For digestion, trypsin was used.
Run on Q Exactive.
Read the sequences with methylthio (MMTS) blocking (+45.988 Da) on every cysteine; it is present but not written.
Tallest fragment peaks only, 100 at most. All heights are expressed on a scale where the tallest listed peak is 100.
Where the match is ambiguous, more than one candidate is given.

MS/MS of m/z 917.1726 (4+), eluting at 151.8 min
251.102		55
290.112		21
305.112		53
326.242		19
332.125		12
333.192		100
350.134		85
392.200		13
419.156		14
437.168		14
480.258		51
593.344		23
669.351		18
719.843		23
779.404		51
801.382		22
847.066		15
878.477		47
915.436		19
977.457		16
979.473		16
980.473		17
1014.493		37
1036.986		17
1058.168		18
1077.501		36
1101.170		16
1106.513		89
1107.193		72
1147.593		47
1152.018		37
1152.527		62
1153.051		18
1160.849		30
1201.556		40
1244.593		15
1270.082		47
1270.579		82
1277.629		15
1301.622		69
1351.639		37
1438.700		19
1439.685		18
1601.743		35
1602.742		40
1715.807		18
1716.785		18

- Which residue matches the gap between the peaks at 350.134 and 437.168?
  A residue mass of 87.032, that of serine (S), matches the observed gap of 87.034.

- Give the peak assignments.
  333.192 (y2), 350.134 (b3), 1270.579 (y21 2+ iso1), 1301.622 (y11), 1152.527 (y19 2+ iso1), 251.102 (int. YS), 779.404 (y6), 480.258 (y3), 1270.082 (y21 2+), 878.477 (y7), 1602.742 (y13 iso1), 1201.556 (y20 2+), 1351.639 (y22 2+), 1152.018 (y19 2+), 1601.743 (y13), 593.344 (y4), 719.843 (y12 2+), 801.382 (y13 2+), 1438.700 (y12), 1058.168 (y27 3+), 1036.986 (y17 2+), 979.473 (y16 2+), 1244.593 (y10), 847.066 (y21 3+), 437.168 (b4), 419.156 (b4-H2O), 332.125 (b3-H2O)

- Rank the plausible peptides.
  DAYSGGSVNLYHVTEDGWIYHGNHDVGELFWK (very high, 99%)

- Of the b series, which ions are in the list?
  b3 and b4.

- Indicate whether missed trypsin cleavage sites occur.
  No missed cleavages.